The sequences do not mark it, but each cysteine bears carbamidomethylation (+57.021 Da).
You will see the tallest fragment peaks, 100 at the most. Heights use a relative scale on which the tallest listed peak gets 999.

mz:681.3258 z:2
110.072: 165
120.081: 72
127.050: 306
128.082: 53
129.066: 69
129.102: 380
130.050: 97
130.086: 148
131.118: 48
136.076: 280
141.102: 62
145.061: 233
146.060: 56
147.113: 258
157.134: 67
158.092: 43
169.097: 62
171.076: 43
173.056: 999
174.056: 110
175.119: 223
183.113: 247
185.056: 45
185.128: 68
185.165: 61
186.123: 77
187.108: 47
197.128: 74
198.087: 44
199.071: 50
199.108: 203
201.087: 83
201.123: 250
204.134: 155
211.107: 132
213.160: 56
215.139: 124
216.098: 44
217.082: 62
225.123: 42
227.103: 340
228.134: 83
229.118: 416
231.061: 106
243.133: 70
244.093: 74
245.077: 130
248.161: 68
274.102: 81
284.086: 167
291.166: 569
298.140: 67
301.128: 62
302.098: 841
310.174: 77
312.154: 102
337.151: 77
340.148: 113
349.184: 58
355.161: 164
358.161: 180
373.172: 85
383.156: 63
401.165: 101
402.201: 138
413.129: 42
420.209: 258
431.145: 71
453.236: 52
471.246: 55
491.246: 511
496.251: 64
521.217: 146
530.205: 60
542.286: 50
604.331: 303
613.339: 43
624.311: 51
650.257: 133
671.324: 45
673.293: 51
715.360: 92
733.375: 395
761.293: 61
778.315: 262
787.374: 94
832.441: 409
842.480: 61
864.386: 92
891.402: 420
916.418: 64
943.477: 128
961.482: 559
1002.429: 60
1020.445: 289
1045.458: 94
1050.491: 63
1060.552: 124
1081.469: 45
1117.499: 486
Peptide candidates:
1. GDEVEVEIAESGK: 99%
Modified residues: none
Chemical formula: C56H92N14O25
Theoretical neutral mass: 1360.6358 Da
Error: +0.9 ppm
Matched intensity: 58%
Backbone bonds with an ion: 11 of 12
Precursor neutral mass: 1360.637 Da
Labelled peaks: 147.113 -> y1 | 204.134 -> y2 | 291.166 -> y3 | 420.209 -> y4 | 491.246 -> y5 | 604.331 -> y6 | 733.375 -> y7 | 832.441 -> y8 | 961.482 -> y9 | 1060.552 -> y10 | 173.056 -> b2 | 302.098 -> b3 | 401.165 -> b4 | 530.205 -> b5 | 129.102 -> y1-H2O | 130.086 -> y1-NH3 | 186.123 -> y2-H2O | 187.108 -> y2-NH3 | 402.201 -> y4-H2O | 715.360 -> y7-H2O | 943.477 -> y9-H2O | 284.086 -> b3-H2O | 383.156 -> b4-H2O | 145.061 -> a2 | 274.102 -> a3 | 373.172 -> a4 | 157.134 -> internal-IA-CO | 185.128 -> internal-IA | 199.071 -> internal-ES-H2O | 201.087 -> internal-AE | 201.123 -> internal-EV-CO | 211.107 -> internal-EV-H2O | 215.139 -> internal-EI-CO | 217.082 -> internal-ES | 225.123 -> internal-EI-H2O | 229.118 -> internal-EV | 243.133 -> internal-EI | 245.077 -> internal-DE | 340.148 -> internal-EVE-H2O | 358.161 -> internal-EVE | 471.246 -> internal-EVEI

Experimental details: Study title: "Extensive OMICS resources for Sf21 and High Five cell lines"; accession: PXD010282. Species listed for the study: Spodoptera frugiperda and Trichoplusia ni. Sample conditions: strain: Sf21; material: cells; extract: tryptic peptides, high pH reversed-phase prefractionated; method: MaxQuant Andromeda peak list, HCD FTMS. Protease: trypsin. Multiply charged fragments may be listed at their singly charged m/z, since the data were charge-deconvoluted.